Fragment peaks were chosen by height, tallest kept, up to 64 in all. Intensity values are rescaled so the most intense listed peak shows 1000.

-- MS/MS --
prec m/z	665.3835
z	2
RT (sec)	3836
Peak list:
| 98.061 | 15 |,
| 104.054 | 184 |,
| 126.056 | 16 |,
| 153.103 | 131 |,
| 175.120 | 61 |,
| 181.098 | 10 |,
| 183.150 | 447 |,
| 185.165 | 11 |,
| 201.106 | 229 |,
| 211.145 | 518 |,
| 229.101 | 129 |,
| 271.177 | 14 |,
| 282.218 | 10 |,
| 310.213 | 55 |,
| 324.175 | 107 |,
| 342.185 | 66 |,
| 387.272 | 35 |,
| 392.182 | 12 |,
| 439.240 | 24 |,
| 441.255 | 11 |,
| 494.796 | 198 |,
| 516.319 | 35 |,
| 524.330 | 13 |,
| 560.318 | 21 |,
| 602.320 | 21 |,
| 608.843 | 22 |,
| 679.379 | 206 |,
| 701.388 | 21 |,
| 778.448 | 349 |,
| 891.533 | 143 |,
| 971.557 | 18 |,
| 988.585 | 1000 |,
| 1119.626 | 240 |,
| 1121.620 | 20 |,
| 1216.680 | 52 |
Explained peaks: y1 +R 175.120, y3 +VL 387.272, y4 +E 516.319, y5 +Y 679.379, y6 +V 778.448, y7 +I 891.533, y8 +P 988.585, y8^2+ 494.796, y9 +M 1119.626, y9^2+ 560.318, y10 +P 1216.680, y10^2+ 608.843, b2 +LP 211.145, b3 +M 342.185, b4 +P 439.240, y2-NH3 271.177, y8-NH3 971.557, b3-H2O 324.175, a2 183.150, int(PM-CO) 201.106, int(PM) 229.101, int(PIV) 310.213, int(VYE) 392.182, int(MPIV) 441.255, int(PIVYE) 602.320, int(PIVYEV) 701.388, immonium M 104.054
Assignment: LPMPIVYEVLR
Chance of being right: 99%
Modifications: none
Elemental formula: C63H104N14O15S
Error: -0.1 ppm
Species: Gibberella zeae
Order taken from the database: V9-L10

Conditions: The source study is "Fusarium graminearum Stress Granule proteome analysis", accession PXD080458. The sample material stems from Fusarium graminearum. Stress granule-enriched fraction separated by SDS-PAGE; bands excised and trypsin digested; EASY-nLC-1000 with PepMap C18, 90 min gradient; Q Exactive, positive mode, data-dependent top-10 HCD. Conditions of this sample: extract: stress granule-enriched fraction. Protease for the digest: trypsin. Instrument for these spectra: Q Exactive.